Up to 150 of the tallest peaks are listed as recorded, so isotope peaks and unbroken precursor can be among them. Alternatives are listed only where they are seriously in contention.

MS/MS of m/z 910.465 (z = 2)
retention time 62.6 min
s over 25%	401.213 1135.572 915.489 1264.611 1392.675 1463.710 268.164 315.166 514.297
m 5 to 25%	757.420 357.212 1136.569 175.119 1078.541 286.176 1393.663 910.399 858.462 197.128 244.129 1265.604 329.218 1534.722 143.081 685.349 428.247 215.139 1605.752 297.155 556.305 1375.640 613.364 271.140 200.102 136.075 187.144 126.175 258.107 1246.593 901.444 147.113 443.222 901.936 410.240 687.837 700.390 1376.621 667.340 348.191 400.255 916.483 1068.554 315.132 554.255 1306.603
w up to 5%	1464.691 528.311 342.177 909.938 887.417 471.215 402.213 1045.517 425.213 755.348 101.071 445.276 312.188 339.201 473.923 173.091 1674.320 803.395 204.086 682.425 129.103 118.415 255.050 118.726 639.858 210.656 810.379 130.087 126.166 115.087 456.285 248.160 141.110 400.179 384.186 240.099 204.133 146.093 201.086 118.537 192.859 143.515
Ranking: {"ITAAAQEGYGTGSVLPER": "firm, 99%"}
Elemental formula: C78H126N22O28
Calculated monoisotopic mass: 1818.9112 Da
Share of listed intensity explained: 80%
Cleavages seen: 15 of 17
Observed mass: 1818.915 Da
Stretches of unproven order: I1-T2, P16-E17
Peak identities: [(401.21, "y3"), (1135.57, "y11"), (915.49, "y9"), (1264.61, "y12"), (1392.68, "y13"), (1463.71, "y14"), (268.16, "b3-H2O"), (315.17, "internal TAAA"), (514.30, "y4"), (757.42, "y7"), (357.21, "b4"), (1136.57, "y11 M+1"), (175.12, "y1"), (1078.54, "y10"), (286.18, "b3"), (858.46, "y8"), (197.13, "b2-H2O"), (244.13, "internal TAA"), (1265.60, "y12 M+1"), (329.22, "a4"), (1534.72, "y15"), (143.08, "internal AA"), (685.35, "b7"), (428.25, "b5"), (215.14, "b2"), (556.31, "b6"), (1375.64, "y13-NH3"), (613.36, "y5"), (271.14, "internal AAQ"), (200.10, "internal AQ"), (136.08, "imm Y"), (187.14, "a2"), (258.11, "internal QE"), (1246.59, "y12-H2O"), (901.44, "prec-H2O²⁺"), (410.24, "b5-H2O"), (687.84, "y13-H2O²⁺"), (700.39, "y6"), (667.34, "b7-H2O"), (400.26, "a5"), (315.13, "internal QEG"), (528.31, "a6"), (342.18, "internal AAAQ"), (887.42, "b9-H2O"), (402.21, "y3 M+1"), (101.07, "imm Q"), (339.20, "b4-H2O"), (173.09, "internal TA"), (803.40, "y16²⁺"), (115.09, "internal AA-CO"), (400.18, "internal AAQE"), (384.19, "y3-NH3"), (240.10, "internal QE-H2O")]

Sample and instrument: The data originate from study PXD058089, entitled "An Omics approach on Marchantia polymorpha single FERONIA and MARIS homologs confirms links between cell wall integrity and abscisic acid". Sampled organism(s): Marchantia polymorpha. Experimental condition: run type: fraction series; material: thallus with rhizoids; pooled conditions: Tak-1, Tak-2, Mpfer-1, Mpmri-1; extract: strong cation exchange fractionation; fraction: SCX fraction 5. Proteolytic enzyme: trypsin. For these measurements the instrument was Q Exactive Plus and fragmentation was done by HCD.